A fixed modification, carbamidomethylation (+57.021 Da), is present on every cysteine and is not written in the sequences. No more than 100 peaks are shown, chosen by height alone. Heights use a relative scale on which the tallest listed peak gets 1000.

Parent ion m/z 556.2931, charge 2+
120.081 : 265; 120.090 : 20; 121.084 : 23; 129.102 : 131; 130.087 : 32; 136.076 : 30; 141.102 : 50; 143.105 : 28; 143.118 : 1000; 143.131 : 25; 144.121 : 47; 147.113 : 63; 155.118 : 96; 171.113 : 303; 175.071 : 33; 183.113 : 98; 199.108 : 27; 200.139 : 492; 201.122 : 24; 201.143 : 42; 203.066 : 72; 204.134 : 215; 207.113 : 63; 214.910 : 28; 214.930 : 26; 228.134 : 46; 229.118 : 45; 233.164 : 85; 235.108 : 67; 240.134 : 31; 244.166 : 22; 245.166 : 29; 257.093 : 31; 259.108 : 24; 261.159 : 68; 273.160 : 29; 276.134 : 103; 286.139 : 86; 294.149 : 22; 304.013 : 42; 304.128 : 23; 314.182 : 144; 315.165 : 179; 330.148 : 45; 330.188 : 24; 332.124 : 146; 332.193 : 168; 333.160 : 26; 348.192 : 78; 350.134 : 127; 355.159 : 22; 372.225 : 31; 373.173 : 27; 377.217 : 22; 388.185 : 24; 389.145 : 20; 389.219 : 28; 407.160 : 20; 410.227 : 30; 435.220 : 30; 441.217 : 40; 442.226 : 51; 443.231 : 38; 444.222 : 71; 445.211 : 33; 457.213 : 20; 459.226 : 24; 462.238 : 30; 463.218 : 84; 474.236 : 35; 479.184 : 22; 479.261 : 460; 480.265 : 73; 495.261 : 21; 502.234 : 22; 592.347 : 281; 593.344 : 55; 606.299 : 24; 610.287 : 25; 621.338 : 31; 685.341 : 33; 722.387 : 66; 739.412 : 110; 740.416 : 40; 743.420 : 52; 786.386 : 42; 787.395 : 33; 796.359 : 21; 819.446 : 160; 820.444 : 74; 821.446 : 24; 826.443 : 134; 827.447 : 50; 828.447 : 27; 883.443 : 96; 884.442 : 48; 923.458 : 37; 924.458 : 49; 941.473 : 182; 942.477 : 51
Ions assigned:
| m/z | ion |
|---|---|
| 147.113 | y1+ |
| 204.134 | y2+ |
| 332.193 | y3+ |
| 479.261 | y4+ |
| 592.347 | y5+ |
| 739.412 | y6+ |
| 826.443 | y7+ |
| 941.473 | y8+ |
| 171.113 | b2+ |
| 286.139 | b3+ |
| 373.173 | b4+ |
| 129.102 | y1-H2O+ |
| 130.087 | y1-NH3+ |
| 314.182 | y3-H2O+ |
| 315.165 | y3-NH3+ |
| 462.238 | y4-NH3+ |
| 722.387 | y6-NH3+ |
| 923.458 | y8-H2O+ |
| 355.159 | b4-H2O+ |
| 502.234 | b5-H2O+ |
| 143.118 | a2+ |
| 175.071 | int. DS-CO |
| 201.122 | int. LD-CO |
| 203.066 | int. DS |
| 207.113 | int. SF-CO |
| 229.118 | int. LD |
| 233.164 | int. FI-CO |
| 235.108 | int. SF |
| 261.159 | int. FI |
| 276.134 | int. FQ |
| 332.124 | int. DSF-H2O |
| 348.192 | int. SFI |
| 350.134 | int. DSF |
| 389.219 | int. IFQ |
| 463.218 | int. LDSF |
| 495.261 | int. SFIF |
| 120.081 | imm(F) |
| 121.084 | imm(F) 13C |
| 144.121 | a2+ 13C |
| 480.265 | y4+ 13C |
| 740.416 | y6+ 13C |
| 827.447 | y7+ 13C |
| 828.447 | y7+ 13C2 |
| 942.477 | y8+ 13C |
Putative peptide: GLDSFIFQGK (prob. 0.99)
Modified residues: none | Molecular formula: C52H78N12O15 | Monoisotopic mass: 1110.5710 Da | Mass error: +0.6 ppm | Matched intensity: 67% | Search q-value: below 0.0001 | From protein: Pyrroline-5-carboxylate reductase (proC, A0AAI8ML00) | Residues: 80-89 | Species: Helicobacter cinaedi | Neutral mass: 1110.572 Da | Stretches of unproven order: G1-L2

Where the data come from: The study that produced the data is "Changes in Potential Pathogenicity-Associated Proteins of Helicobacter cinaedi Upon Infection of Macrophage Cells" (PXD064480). Source species: Helicobacter cinaedi CCUG 18818 = ATCC BAA-847. Recorded for this sample: strain: ATCC BAA-847. Enzymatic digestion was performed using trypsin. The spectra were recorded on Q Exactive HF.